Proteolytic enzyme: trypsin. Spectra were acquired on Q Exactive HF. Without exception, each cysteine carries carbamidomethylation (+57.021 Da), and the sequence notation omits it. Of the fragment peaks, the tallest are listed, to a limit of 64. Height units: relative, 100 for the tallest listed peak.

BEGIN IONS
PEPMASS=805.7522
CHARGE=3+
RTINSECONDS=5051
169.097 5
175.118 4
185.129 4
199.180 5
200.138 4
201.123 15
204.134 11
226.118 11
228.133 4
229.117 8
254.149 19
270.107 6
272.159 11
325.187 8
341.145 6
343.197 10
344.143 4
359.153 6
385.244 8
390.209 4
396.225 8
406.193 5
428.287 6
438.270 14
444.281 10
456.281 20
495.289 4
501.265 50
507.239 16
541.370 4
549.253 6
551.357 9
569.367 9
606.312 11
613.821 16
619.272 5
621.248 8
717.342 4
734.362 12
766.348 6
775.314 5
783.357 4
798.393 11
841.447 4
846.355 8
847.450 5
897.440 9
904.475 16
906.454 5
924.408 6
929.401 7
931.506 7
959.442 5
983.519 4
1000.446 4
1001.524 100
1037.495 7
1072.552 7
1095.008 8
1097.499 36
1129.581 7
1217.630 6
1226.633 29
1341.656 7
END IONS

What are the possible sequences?
GTIIAIFDSGVDPGAPGLQVTSDGK
Conf.: 99%

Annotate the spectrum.
169.10 int AP, 185.13 int IA, 200.14 int QV-CO, 201.12 int VT, 204.13 y2, 226.12 int PGA, 228.13 int QV, 254.15 b3-H2O, 270.11 int DPG, 272.16 b3, 341.15 int DPGA, 359.15 int DSGV, 385.24 b4, 396.23 int PGLQ, 406.19 y4, 428.29 a5, 438.27 b5-H2O, 456.28 b5, 495.29 int PGLQV, 501.27 y10²⁺, 507.24 y5, 541.37 a6, 551.36 b6-H2O, 569.37 b6, 606.31 y6, 613.82 y13²⁺, 717.34 y7-NH3, 734.36 y7, 847.45 y8, 904.48 y9, 983.52 y10-H2O, 1001.52 y10, 1072.55 y11, 1129.58 y12, 1226.63 y13, 1341.66 y14

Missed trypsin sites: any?
There are none.